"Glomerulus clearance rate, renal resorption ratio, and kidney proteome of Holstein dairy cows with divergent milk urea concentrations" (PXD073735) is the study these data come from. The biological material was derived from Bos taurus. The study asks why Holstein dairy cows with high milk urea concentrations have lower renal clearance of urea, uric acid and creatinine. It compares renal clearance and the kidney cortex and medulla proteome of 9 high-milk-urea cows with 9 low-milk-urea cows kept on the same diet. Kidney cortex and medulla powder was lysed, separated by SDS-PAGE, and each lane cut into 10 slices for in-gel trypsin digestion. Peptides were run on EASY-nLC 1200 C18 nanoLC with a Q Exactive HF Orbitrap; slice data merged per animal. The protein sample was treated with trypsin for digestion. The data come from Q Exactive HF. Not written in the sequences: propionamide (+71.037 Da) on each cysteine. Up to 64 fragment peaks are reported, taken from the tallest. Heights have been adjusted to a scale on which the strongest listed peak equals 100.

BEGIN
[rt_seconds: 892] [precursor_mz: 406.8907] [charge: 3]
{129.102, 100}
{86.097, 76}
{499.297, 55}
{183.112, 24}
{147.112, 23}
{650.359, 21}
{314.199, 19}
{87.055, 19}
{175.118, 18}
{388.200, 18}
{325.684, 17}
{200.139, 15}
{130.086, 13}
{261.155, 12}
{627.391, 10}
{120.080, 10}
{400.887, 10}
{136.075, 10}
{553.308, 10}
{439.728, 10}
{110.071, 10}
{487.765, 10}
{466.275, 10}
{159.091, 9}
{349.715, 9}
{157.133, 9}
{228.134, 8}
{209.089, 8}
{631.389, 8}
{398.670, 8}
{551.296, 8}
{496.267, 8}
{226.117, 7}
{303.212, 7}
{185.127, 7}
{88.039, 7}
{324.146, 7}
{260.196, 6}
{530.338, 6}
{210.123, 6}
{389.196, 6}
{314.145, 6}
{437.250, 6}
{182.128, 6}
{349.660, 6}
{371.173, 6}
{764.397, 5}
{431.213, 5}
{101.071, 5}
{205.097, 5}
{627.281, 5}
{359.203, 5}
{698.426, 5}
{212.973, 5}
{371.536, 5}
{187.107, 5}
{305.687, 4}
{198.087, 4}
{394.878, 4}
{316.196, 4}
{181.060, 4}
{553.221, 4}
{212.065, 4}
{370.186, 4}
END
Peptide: QVINNPSYKR
Assignment confidence: 0.99
Theoretical neutral mass: 1217.6517 Da | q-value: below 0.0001 | Source protein: UDP-glucuronosyltransferase (LOC100138004, E1BBB3) | Organism: Bos taurus | Order taken from the database: Q1-V2
Peaks accounted for: 86.10 -> immonium L/I, 650.36 -> y5+, 87.06 -> immonium N, 175.12 -> y1+, 325.68 -> y5++, 200.14 -> a2+, 400.89 -> precursor-H2O+++, 136.08 -> immonium Y, 553.31 -> y4+, 439.73 -> y7++, 466.28 -> y3+, 228.13 -> b2+, 551.30 -> b5-H2O+, 496.27 -> y8++, 303.21 -> y2+, 210.12 -> b2-H2O+, 437.25 -> b4-H2O+, 764.40 -> y6+, 431.21 -> y7-NH3++, 101.07 -> a1+